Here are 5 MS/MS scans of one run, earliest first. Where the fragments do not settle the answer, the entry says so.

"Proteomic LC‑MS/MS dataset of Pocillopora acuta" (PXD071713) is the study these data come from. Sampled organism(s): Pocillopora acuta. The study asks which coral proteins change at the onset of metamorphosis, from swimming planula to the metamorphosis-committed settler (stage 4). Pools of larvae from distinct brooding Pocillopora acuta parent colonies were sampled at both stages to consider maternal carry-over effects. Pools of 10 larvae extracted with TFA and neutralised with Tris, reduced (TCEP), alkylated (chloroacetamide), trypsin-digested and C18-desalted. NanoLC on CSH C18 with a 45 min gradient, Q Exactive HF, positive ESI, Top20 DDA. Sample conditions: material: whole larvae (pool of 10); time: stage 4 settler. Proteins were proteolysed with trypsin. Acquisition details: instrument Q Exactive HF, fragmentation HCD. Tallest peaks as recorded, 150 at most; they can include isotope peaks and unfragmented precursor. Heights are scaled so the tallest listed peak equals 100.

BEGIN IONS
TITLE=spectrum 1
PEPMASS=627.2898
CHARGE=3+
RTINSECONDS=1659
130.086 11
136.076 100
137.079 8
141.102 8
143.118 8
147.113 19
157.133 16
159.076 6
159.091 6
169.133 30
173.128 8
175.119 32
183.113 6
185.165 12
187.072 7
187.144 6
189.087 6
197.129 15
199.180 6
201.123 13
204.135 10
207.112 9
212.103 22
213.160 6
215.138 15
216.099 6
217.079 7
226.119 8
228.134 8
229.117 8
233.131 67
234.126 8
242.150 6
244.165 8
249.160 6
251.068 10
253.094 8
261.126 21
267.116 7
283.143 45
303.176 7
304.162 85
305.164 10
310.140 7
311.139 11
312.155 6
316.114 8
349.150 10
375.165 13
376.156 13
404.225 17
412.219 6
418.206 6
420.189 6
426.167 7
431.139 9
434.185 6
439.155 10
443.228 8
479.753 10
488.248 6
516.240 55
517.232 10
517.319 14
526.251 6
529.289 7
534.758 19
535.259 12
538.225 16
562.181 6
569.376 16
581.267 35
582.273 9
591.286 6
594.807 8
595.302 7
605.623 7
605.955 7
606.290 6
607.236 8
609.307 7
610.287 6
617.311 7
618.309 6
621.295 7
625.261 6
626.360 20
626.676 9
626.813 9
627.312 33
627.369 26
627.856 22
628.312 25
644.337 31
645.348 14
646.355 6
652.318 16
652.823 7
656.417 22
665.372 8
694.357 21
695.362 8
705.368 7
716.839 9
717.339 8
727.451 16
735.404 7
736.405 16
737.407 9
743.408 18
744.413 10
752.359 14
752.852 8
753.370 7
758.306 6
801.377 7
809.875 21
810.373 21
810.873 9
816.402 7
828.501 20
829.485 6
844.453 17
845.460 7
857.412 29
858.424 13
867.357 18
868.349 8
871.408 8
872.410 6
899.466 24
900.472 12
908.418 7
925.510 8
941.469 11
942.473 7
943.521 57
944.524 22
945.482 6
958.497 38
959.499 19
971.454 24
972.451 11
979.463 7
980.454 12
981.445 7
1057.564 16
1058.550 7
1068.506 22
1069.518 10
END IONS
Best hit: M(ox)LDAEDMVNTVKPDER with an M+1 precursor
Probability: 99%
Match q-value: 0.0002
Measured neutral mass: 1878.848 Da (M+1 peak)
Interpreted peaks:
304.16 → y(2)
233.13 → a(2)
516.24 → y(4)
958.50 → y(8)
175.12 → y(1)
644.34 → y(5)
857.41 → y(15)-H2O(2+)
810.37 → y(14)(2+) iso1
261.13 → b(2)
809.88 → y(14)(2+)
959.50 → y(8) iso1
743.41 → y(6)
844.45 → y(7)
1057.56 → y(9)
652.32 → y(11)(2+)
197.13 → b(2)-CH4SO
752.36 → y(13)(2+)
376.16 → b(3)
941.47 → y(8)-NH3
479.75 → y(8)(2+)
744.41 → y(6) iso1
305.16 → y(2) iso1
716.84 → y(12)(2+)
431.14 → internal-DAED
810.87 → y(14)(2+) iso2
316.11 → internal-DAE
594.81 → y(10)(2+)
717.34 → y(12)(2+) iso1
845.46 → y(7) iso1
605.62 → p-CH4SO(3+)
529.29 → y(9)(2+)
605.96 → p-CH4SO(3+) iso1
652.82 → y(11)(2+) iso1
942.47 → y(8)-NH3 iso1
606.29 → p-CH4SO(3+) iso2
312.16 → b(3)-CH4SO
758.31 → b(7)-CH4SO

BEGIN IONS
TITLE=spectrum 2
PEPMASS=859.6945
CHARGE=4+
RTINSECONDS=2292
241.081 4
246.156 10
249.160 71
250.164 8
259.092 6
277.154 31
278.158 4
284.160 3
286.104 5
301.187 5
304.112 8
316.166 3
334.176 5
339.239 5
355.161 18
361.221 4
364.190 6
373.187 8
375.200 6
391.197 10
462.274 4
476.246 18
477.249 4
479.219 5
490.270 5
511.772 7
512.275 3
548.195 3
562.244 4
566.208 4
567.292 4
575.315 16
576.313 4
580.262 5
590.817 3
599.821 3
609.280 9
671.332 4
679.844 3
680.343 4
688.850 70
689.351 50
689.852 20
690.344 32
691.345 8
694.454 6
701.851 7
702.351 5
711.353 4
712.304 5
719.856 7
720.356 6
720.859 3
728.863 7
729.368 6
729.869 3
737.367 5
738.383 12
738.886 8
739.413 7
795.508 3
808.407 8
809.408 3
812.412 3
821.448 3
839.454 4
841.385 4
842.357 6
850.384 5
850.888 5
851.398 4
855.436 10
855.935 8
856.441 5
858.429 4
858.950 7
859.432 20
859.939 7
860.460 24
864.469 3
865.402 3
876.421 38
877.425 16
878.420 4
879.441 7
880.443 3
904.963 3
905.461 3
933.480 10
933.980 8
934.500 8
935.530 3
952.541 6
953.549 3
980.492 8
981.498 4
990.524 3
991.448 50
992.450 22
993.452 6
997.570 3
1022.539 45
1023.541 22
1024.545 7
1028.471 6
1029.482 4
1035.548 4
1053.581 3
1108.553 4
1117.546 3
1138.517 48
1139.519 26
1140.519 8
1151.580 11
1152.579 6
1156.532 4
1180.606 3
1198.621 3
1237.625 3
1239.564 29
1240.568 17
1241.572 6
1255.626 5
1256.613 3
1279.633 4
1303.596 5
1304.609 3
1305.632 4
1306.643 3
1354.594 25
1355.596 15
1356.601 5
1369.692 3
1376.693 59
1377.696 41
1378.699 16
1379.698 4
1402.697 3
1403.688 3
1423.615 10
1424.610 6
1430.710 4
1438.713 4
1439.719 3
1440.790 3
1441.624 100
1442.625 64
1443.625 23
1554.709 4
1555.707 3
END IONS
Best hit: EEPLKLEITSDNSLGVSFVPQEPGEHQISVR with an M+1 precursor
Probability: 99%
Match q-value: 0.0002
Measured neutral mass: 3434.749 Da (M+1 peak)
Interpreted peaks:
688.85 → y(12)(2+)
1376.69 → y(12)
689.35 → y(12)(2+) iso1
1022.54 → y(9)
1377.70 → y(12) iso1
1023.54 → y(9) iso1
689.85 → y(12)(2+) iso2
355.16 → internal-PQE
1378.70 → y(12) iso2
738.38 → y(13)(2+)
1151.58 → y(10)
855.44 → y(15)(2+)
391.20 → internal-GVSF
933.48 → y(17)(2+)
933.98 → y(17)(2+) iso1
738.89 → y(13)(2+) iso1
304.11 → internal-TSD
855.94 → y(15)(2+) iso1
980.49 → b(18)(2+)
728.86 → b(13)(2+)
739.41 → y(6)
719.86 → b(13)-H2O(2+)
1024.55 → y(9) iso2
511.77 → y(9)(2+)
1152.58 → y(10) iso1
729.37 → b(13)(2+) iso1
694.45 → internal-PLKLEI
720.36 → b(13)-H2O(2+) iso1
259.09 → b(2)
952.54 → b(8)
286.10 → internal-TSD-H2O
856.44 → y(15)(2+) iso2
1255.63 → b(11)
334.18 → internal-VSF
339.24 → internal-PLK
567.29 → y(10)-H2O(2+)
1438.71 → b(13)-H2O
1279.63 → y(11)
1379.70 → y(12) iso3
839.45 → b(7)
241.08 → b(2)-H2O
361.22 → y(3)
680.34 → y(12)-NH3(2+)
316.17 → internal-VSF-H2O
821.45 → b(7)-H2O
1439.72 → b(13)-H2O iso1
1053.58 → b(9)
512.28 → y(9)(2+) iso1
679.84 → y(12)-H2O(2+)
905.46 → y(16)(2+) iso1
720.86 → b(13)-H2O(2+) iso2
1237.63 → b(11)-H2O
953.55 → b(8) iso1
729.87 → b(13)(2+) iso2
904.96 → y(16)(2+)
1369.69 → b(12)

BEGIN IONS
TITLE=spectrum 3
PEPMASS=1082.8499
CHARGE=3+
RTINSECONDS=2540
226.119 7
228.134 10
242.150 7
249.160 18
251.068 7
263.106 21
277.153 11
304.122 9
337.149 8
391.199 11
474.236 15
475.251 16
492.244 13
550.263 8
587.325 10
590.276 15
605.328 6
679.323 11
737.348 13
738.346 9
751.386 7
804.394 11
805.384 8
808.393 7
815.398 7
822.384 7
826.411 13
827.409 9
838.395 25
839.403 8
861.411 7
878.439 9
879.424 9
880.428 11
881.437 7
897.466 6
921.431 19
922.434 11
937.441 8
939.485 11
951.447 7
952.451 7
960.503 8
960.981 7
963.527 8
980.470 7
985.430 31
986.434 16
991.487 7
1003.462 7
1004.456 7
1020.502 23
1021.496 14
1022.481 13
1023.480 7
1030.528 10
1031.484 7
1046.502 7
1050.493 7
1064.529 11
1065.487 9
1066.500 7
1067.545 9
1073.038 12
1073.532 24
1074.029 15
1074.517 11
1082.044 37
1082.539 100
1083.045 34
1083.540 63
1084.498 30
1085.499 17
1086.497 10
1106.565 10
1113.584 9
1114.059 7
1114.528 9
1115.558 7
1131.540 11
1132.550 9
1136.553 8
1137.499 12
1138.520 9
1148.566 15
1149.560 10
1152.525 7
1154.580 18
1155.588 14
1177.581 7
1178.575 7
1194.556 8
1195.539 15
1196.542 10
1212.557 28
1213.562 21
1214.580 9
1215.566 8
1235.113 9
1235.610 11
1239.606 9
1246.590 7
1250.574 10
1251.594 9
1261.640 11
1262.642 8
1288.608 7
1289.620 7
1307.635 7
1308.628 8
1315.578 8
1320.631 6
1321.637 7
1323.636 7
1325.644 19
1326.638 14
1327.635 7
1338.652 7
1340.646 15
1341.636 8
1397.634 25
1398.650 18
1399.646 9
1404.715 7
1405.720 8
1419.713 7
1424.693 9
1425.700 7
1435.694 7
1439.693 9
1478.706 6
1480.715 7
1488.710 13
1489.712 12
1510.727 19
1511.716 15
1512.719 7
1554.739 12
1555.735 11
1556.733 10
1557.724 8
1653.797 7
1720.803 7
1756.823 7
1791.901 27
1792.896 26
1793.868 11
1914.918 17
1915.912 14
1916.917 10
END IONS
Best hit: LYNTISNGKYPSWTMYIQVM(ox)TFDQAEK with an M+2 precursor
Probability: 95%
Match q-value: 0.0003
Measured neutral mass: 3245.528 Da (M+2 peak)
Interpreted peaks:
985.43 → y(8)
1084.50 → y(9)
1212.56 → y(10)
838.40 → y(7)
1020.50 → y(9)-CH4SO
1213.56 → y(10) iso1
921.43 → y(8)-CH4SO
1325.64 → y(11)
1154.58 → b(10)
249.16 → a(2)
1085.50 → y(9) iso1
986.43 → y(8) iso1
475.25 → y(4)
1148.57 → y(10)-CH4SO
1195.54 → y(10)-NH3
590.28 → y(5)
474.24 → b(4)-H2O
1155.59 → b(10) iso1
1326.64 → y(11) iso1
492.24 → b(4)
737.35 → y(6)
1488.71 → y(12)
1489.71 → y(12) iso1
922.43 → y(8)-CH4SO iso1
1261.64 → y(11)-CH4SO
804.39 → b(14)-H2O(2+)
277.15 → b(2)
391.20 → b(3)
1196.54 → y(10)-NH3 iso1
1086.50 → y(9) iso2
1149.56 → y(10)-CH4SO iso1
587.33 → b(5)-H2O
738.35 → y(6) iso1
1262.64 → y(11)-CH4SO iso1
839.40 → y(7) iso1
1194.56 → y(10)-H2O
1308.63 → y(11)-NH3
1327.64 → y(11) iso2
1307.64 → y(11)-H2O
1321.64 → b(12)-NH3
1720.80 → y(14)
1756.82 → b(15)
951.45 → b(16)-H2O(2+)
1338.65 → b(12)
1288.61 → y(22)-CH4SO(2+)
605.33 → b(5)
1320.63 → y(22)(2+)

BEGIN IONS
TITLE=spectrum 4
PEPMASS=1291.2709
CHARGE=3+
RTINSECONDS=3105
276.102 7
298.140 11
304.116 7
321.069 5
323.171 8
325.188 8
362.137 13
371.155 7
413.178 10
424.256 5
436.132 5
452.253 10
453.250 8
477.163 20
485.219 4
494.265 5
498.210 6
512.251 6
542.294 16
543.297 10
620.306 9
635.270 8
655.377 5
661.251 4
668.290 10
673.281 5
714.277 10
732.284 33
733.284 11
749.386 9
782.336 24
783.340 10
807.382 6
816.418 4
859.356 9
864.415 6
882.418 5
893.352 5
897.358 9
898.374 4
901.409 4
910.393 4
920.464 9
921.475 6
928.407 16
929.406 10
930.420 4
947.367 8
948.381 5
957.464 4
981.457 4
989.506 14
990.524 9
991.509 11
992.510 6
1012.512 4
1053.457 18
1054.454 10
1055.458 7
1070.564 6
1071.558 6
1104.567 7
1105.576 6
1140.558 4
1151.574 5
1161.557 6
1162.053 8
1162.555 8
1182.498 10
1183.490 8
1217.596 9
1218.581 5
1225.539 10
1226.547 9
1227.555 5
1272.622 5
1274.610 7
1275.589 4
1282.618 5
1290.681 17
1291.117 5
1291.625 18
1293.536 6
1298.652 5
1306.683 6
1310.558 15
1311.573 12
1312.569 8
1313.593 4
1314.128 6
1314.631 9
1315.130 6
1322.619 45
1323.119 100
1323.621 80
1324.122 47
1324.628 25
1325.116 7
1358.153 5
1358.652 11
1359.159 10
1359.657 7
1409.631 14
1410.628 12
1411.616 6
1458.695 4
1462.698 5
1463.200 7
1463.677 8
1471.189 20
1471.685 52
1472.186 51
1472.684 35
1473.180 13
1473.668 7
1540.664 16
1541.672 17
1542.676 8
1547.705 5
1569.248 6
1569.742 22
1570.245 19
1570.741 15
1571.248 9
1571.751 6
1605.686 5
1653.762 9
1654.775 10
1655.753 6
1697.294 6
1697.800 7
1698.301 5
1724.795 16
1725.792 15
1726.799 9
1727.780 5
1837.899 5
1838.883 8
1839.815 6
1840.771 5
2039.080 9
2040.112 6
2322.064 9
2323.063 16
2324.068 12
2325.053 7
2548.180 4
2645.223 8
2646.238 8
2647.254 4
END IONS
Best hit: M(ox)DVDPSAPVPEAPPQPN(deam)C(cam)LIALMVQEGVDFHC(cam)YR with an M+2 precursor
Probability: 80%
Other possibilities: M(ox)DVDPSAPVPEAPPQ(deam)PNC(cam)LIALMVQEGVDFHC(cam)YR with an M+2 precursor [5%]
Measured neutral mass: 3870.791 Da (M+2 peak)
Interpreted peaks, taking the likeliest candidate:
1323.12 → y(22)(2+)
1323.62 → y(22)(2+) iso1
1471.69 → y(25)(2+)
1472.19 → y(25)(2+) iso1
1324.12 → y(22)(2+) iso2
1472.68 → y(25)(2+) iso2
732.28 → b(7)
1324.63 → y(22)(2+) iso3
782.34 → y(5)
1569.74 → y(27)(2+)
477.16 → b(4)
1570.25 → y(27)(2+) iso1
1053.46 → y(8)
1541.67 → y(12) iso1
1724.80 → y(14)
2323.06 → y(19)
1540.66 → y(12)
928.41 → b(9)
1310.56 → y(10)
1570.74 → y(27)(2+) iso2
1725.79 → y(14) iso1
1409.63 → y(11)
1473.18 → y(25)(2+) iso3
362.14 → b(3)
2324.07 → y(19) iso1
1410.63 → y(11) iso1
733.28 → b(7) iso1
298.14 → b(3)-CH4SO
1358.65 → y(23)(2+)
783.34 → y(5) iso1
1654.78 → y(13) iso1
929.41 → b(9) iso1
1182.50 → y(9)
452.25 → internal-PSAPV
1054.45 → y(8) iso1
668.29 → b(7)-CH4SO
714.28 → b(7)-H2O
1359.16 → y(23)(2+) iso1
1225.54 → b(12)
1726.80 → y(14) iso2
1653.76 → y(13)
620.31 → internal-PEAPPQ
897.36 → y(6)
1226.55 → b(12) iso1
1314.63 → y(22)-H2O(2+) iso1
1571.25 → y(27)(2+) iso3
323.17 → internal-PPQ
2646.24 → y(22) iso1
1542.68 → y(12) iso2
2645.22 → y(22)
635.27 → y(4)
1359.66 → y(23)(2+) iso2
1697.80 → y(30)(2+) iso1
1463.20 → y(25)-H2O(2+) iso1
371.16 → internal-DPSA
2325.05 → y(19) iso2
1055.46 → y(8) iso2
1293.54 → y(10)-NH3
498.21 → y(3)
1839.82 → b(33)-NH3(2+)
1315.13 → y(22)-H2O(2+) iso2
1314.13 → y(22)-H2O(2+)
1697.29 → y(30)(2+)
1462.70 → y(25)-H2O(2+)
1227.56 → b(12) iso2
1547.71 → b(15)
1698.30 → y(30)(2+) iso2
910.39 → b(9)-H2O
661.25 → b(6)
2548.18 → y(21)
2647.25 → y(22) iso2

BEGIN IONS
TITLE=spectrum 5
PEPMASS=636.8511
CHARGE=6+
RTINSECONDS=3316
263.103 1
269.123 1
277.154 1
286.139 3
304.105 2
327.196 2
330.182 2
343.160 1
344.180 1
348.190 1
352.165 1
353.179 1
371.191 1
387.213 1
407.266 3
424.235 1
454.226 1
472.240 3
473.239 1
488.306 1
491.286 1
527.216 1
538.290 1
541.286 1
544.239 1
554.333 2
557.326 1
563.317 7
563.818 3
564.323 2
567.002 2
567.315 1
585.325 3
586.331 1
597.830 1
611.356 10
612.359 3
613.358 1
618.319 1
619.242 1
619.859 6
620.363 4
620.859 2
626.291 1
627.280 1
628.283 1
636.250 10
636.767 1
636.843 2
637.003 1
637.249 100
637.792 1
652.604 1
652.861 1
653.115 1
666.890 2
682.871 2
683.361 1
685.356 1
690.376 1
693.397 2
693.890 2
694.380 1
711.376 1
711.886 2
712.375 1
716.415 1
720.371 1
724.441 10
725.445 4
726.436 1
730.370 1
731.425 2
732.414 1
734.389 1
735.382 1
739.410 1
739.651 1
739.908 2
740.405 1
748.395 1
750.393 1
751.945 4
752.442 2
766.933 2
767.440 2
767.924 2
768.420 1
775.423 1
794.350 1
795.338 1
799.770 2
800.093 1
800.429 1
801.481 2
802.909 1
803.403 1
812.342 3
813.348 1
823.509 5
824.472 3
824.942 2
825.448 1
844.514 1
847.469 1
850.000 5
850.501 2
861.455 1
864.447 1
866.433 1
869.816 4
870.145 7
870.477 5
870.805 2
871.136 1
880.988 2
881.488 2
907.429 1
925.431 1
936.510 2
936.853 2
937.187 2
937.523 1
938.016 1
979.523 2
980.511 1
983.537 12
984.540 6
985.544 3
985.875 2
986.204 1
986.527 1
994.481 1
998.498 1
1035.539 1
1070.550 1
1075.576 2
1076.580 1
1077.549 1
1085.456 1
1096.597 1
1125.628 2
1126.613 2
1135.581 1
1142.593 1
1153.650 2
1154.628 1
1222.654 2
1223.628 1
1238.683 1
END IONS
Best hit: TLEQIYLFSLPIKEHEIIDFFLGSHLKDEVLK with an M+1 precursor
Probability: 99%
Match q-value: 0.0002
Measured neutral mass: 3815.063 Da (M+1 peak)
Interpreted peaks:
611.36 → y(11)-NH3(2+)
870.15 → y(22)(3+) iso1
563.32 → y(10)(2+)
619.86 → y(11)(2+)
870.48 → y(22)(3+) iso2
869.82 → y(22)(3+)
620.36 → y(11)(2+) iso1
563.82 → y(10)(2+) iso1
585.33 → b(5)
472.24 → b(4)
870.81 → y(22)(3+) iso3
1125.63 → y(10)
936.85 → y(24)(3+) iso1
880.99 → y(15)(2+)
693.40 → y(12)(2+)
731.43 → y(6)
330.18 → internal-LFS-H2O
937.19 → y(24)(3+) iso2
767.44 → y(13)(2+) iso1
766.93 → y(13)(2+)
936.51 → y(24)(3+)
799.77 → y(20)(3+)
620.86 → y(11)(2+) iso2
881.49 → y(15)(2+) iso1
564.32 → y(10)(2+) iso2
937.52 → y(24)(3+) iso3
844.51 → y(7)
748.40 → b(6)
586.33 → b(5) iso1
348.19 → internal-LFS
491.29 → y(8)(2+)
344.18 → b(3)
371.19 → internal-LEQ
567.32 → b(5)-H2O
473.24 → b(4) iso1
861.46 → b(7)
730.37 → b(6)-H2O
1238.68 → y(31)(3+)
1077.55 → b(9)-H2O
488.31 → y(4)
454.23 → b(4)-H2O
557.33 → a(5)